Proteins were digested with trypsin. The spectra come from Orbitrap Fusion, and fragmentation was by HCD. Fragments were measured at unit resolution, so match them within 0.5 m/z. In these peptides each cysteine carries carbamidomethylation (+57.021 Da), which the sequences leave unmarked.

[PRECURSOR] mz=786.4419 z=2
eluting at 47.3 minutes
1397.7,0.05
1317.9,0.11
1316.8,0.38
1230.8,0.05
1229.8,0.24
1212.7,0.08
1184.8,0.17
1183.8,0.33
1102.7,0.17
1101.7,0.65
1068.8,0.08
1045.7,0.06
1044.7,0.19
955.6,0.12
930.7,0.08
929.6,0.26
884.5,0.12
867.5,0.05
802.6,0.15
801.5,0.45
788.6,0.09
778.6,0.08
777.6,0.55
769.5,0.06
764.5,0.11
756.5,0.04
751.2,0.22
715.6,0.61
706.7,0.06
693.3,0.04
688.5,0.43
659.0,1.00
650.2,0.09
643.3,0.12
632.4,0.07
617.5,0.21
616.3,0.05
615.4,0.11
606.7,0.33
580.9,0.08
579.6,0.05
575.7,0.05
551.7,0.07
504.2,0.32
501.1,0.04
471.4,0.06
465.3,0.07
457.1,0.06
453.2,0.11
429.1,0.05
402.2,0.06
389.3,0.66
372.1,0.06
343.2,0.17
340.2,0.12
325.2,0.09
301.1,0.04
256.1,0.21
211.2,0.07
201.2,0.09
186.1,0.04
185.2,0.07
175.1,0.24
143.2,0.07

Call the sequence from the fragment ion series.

A neutral mass of 1570.869 Da follows from the precursor at m/z 786.4419 with charge 2+.

y-ion ladder, read starting at the C-terminus, from H2O plus a proton (19.018):
y1 175.1: +156.1 = R
y3 389.3: +214.2 = possibly D + V, or L/I + T (order not shown)
y4 504.2: +114.9 = D
y5 617.5: +113.3 = L/I
y6 688.5: +71.0 = A
y7 801.5: +113.0 = L/I
y8 929.6: +128.1 = K/Q
y9 1044.7: +115.1 = D
y10 1101.7: +57.0 = G
y11 1229.8: +128.1 = K/Q
y12 1316.8: +87.0 = S
How far from the last y ion to MH+? 255.1 = possibly R + V (order not shown)

The b ions, taken from the N-terminus, build up from a proton (1.007):
b2 143.2: +142.2 = possibly A + A
b4 343.2: +200.0 = possibly A + E, or L/I + S, or T + V (order not shown)
b5 471.4: +128.2 = K/Q
b7 643.3: +171.9 = possibly A + T, or D + G (order not shown)
b9 884.5: +241.2 = possibly K/Q + L/I (order not shown)
b10 955.6: +71.1 = A
b11 1068.8: +113.2 = L/I
b12 1183.8: +115.0 = D
b14 1397.7: +213.9 = possibly D + V, or L/I + T (order not shown)
From the end of the b ladder to the whole peptide (MH+, less water): 156.2 = R

b 143.2 plus y 1316.8 differs from the neutral mass plus two protons by 112.9 = L/I

Reading, N- to C-terminus: (142.2 Da)LS(K/Q)GD(K/Q)LALD(213.9 Da)R (unresolved stretches are given as masses). L is written for L/I.

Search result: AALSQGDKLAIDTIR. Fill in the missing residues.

- AA: calculated 142.074, observed 142.2
- TI: calculated 214.132, observed 213.9
The peptide's calculated mass is 1570.868 Da.

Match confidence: 99%
Assignments:
  143.2 b2
  175.1 y1
  325.2 b4-H2O
  343.2 b4
  389.3 y3
  453.2 b5-H2O
  465.3 y8 2+
  471.4 b5
  504.2 y4
  615.4 y11 2+ or a7
  617.5 y5
  643.3 b7
  659.0 y12 2+
  688.5 y6
  715.6 y13 2+
  751.2 y14 2+
  777.6 parent-H2O 2+
  801.5 y7
  802.6 y7 isotope
  867.5 b9-NH3
  884.5 b9
  929.6 y8
  930.7 y8 isotope
  955.6 b10
  1044.7 y9
  1045.7 y9 isotope
  1068.8 b11
  1101.7 y10
  1102.7 y10 isotope
  1183.8 b12
  1184.8 b12 isotope
  1212.7 y11-NH3
  1229.8 y11
  1230.8 y11 isotope
  1316.8 y12
  1317.9 y12 isotope
  1397.7 b14